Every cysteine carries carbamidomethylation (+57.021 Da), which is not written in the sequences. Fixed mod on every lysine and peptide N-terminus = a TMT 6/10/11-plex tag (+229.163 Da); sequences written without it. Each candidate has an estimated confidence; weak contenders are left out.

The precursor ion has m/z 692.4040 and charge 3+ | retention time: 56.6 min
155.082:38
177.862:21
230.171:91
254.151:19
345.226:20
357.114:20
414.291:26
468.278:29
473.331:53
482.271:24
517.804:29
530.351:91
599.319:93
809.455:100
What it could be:
- THMPLPGVVVGDIGPK (confidence 0.90)
Modified residues: only the fixed ones
Explained intensity: 82%
Backbone bonds with an ion: 6 of 15
Organism: Danio rerio
Measured neutral mass: 2074.190 Da
Order not shown by the fragments: T1-H2, P4-L5, P6-G7, V8-I13, P15-K16
Fragment annotation: int. PG at 155.082, tag ion at 230.171, int. PGV at 254.151, b2 at 468.278, y2 at 473.331, b7(2+) at 482.271, y3 at 530.351, b3 at 599.319, b5 at 809.455

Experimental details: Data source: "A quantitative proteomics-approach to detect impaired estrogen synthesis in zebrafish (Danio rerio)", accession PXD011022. In terms of species, the sample is from Danio rerio. Conditions of this sample: material: liver; time: 21 days exposure. Proteins were digested with trypsin. The instrument was Q Exactive.